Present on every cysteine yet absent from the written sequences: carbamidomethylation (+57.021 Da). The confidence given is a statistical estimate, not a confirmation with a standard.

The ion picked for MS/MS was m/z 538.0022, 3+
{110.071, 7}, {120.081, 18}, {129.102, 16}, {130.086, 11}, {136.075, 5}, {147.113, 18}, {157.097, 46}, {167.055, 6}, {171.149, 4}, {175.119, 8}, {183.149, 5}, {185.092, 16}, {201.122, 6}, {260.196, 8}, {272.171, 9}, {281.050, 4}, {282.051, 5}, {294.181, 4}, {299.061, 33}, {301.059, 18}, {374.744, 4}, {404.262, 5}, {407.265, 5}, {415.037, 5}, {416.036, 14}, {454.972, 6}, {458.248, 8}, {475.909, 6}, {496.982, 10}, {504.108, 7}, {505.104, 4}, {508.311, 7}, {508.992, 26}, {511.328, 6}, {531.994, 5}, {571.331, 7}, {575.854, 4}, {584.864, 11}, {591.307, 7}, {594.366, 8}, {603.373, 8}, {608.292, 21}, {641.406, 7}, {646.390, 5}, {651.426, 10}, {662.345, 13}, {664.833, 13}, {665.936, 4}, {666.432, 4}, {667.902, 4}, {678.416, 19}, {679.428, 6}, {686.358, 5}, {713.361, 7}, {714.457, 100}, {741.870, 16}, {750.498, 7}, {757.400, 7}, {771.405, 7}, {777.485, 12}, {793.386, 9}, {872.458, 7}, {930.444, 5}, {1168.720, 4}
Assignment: SPPKRGLVVGITFIK
P(correct): 0.99
Also possible: n/a
Modifications: none | Calculated mass: 1610.9872 Da | Precursor mass error: -1.5 ppm | Intensity explained: 49% | Cleavages seen: 9 of 14 | Order taken from the database: K4-V8, G10-I11
Fragment annotation:
* 147.113 = y1
* 260.196 = y2
* 407.265 = y3
* 508.311 = y4
* 678.416 = y6
* 777.485 = y7
* 665.936 = y12++
* 714.457 = y13++
* 508.992 = y14+++
* 185.092 = b2
* 603.373 = b12++
* 129.102 = y1-H2O
* 130.086 = y1-NH3
* 594.366 = b12-H2O++
* 667.902 = b13-H2O++
* 157.097 = a2
* 531.994 = parent-H2O+++
* 651.426 = int(PKRGLV)
* 120.081 = immonium F
* 666.432 = y12++ isotope

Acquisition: Material from Homo sapiens was analysed. The enzyme used for digestion was trypsin. MS/MS fragmentation: HCD.